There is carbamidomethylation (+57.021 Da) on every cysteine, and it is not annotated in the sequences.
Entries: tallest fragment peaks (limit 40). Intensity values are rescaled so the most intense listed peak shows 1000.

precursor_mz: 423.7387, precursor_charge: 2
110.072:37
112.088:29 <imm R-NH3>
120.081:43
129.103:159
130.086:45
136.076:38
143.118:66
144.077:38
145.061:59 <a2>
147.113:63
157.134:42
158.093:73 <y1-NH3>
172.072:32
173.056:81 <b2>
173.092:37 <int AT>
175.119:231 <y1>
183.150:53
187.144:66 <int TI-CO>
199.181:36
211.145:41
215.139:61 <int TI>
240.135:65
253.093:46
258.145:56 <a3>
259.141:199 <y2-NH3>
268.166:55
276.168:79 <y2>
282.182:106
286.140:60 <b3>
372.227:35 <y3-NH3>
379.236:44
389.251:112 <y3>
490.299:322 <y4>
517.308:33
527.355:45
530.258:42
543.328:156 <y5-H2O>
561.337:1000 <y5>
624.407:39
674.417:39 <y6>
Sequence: DGIATITR, 99%
Modifications: none; Calculated monoisotopic mass: 845.4607 Da; Cleavages seen: 6 of 7; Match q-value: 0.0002; Neutral mass: 845.463 Da; Order not fixed by the main ion series: D1-G2

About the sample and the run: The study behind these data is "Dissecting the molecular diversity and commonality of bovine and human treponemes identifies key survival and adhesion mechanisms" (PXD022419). Sample details: material: cell pellet. Digestion of the proteins employed trypsin. The instrument was Q Exactive.